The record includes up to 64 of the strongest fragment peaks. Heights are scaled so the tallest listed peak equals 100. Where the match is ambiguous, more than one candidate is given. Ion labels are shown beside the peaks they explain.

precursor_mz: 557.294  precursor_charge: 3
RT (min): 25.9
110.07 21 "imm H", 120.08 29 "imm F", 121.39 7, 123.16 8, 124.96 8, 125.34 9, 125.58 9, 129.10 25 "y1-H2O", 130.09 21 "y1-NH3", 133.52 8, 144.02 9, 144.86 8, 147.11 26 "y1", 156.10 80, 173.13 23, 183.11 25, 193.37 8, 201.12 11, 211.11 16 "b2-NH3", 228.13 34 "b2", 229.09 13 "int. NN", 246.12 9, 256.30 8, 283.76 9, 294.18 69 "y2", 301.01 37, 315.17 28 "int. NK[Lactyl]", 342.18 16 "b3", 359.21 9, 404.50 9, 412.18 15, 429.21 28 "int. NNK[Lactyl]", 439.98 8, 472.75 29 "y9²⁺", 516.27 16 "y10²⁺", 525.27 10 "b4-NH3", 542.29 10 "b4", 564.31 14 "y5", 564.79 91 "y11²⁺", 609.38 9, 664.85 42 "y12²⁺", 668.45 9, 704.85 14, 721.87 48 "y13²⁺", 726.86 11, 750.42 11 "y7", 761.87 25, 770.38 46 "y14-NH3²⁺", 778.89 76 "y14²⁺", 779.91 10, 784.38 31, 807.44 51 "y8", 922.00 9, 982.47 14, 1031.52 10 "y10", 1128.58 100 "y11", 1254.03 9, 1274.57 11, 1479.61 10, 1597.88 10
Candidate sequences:
1) INNK[Lactyl]PSHGSVNGVFK: highly likely
Mods: lactylation on K4; Calculated monoisotopic mass: 1668.8584 Da; Intensity explained: 64%; Bond coverage: 11 of 14; Neutral mass: 1668.860 Da; Residues the ladder does not order: S9-V10, N11-V13

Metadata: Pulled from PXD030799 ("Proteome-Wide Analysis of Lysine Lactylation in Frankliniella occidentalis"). The sample material stems from Frankliniella sp. BIOUG14947-G11. Recorded for this sample: material: whole insect; extract: anti-lactyllysine immunoaffinity enrichment. The protein sample was treated with trypsin for digestion. Spectra were acquired by HCD fragmentation; the instrument was Q Exactive HF.